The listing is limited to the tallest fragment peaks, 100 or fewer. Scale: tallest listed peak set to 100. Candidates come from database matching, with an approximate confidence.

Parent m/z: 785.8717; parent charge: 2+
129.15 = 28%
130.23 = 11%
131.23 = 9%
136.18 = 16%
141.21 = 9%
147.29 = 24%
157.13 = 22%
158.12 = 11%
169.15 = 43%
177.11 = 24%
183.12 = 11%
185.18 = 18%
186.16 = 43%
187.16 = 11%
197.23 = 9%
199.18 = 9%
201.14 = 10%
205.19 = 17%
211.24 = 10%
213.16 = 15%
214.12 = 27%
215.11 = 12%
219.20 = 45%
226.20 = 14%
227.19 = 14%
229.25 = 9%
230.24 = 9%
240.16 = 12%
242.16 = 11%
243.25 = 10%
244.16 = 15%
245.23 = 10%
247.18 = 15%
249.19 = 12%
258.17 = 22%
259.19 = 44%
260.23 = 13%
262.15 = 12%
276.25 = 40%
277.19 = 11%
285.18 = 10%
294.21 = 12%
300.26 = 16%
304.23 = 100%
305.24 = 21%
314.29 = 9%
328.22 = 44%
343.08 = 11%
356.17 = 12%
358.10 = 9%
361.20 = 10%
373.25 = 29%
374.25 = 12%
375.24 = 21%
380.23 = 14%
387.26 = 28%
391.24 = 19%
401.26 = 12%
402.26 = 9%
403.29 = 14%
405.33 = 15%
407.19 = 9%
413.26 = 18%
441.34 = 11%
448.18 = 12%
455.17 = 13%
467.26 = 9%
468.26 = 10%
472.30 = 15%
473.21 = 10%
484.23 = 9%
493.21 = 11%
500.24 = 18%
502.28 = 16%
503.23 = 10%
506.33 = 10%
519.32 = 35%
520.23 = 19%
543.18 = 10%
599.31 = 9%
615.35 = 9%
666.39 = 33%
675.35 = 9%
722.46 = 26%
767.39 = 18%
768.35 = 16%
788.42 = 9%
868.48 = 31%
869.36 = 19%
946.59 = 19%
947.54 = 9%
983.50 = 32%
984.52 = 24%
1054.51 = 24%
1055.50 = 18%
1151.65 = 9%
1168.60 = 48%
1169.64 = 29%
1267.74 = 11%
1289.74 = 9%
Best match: VGFVNADTTFNEEK (prob. 0.99)
PTMs: none; Theoretical neutral mass: 1569.7311 Da; Mass error: -1.4 ppm; Share of listed intensity explained: 38%; Backbone bonds with an ion: 11 of 13; From protein: OBP13 (Obp13, A0A7M6UMJ2); Measured neutral mass: 1569.729 Da
Peak identities:
147.29 y1
405.33 y3
519.32 y4
666.39 y5
767.39 y6
868.48 y7
983.50 y8
1054.51 y9
1168.60 y10
1267.74 y11
157.13 b2
304.23 b3
403.29 b4
259.19 y2-NH3
387.26 y3-H2O
502.28 y4-NH3
500.24 b5-NH3
129.15 a2 or y1-H2O
276.25 y2 or a3
869.36 y7 13C
984.52 y8 13C
1055.50 y9 13C
1169.64 y10 13C

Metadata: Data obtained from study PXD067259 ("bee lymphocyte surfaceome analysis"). The specimen is from Apis mellifera. Conditions of this sample: material: hemocytes; extract: cell-surface tryptic shaving peptides. For digestion, trypsin was used. Setup: Orbitrap Exploris 240, HCD. Fragment tolerance: 0.5 m/z.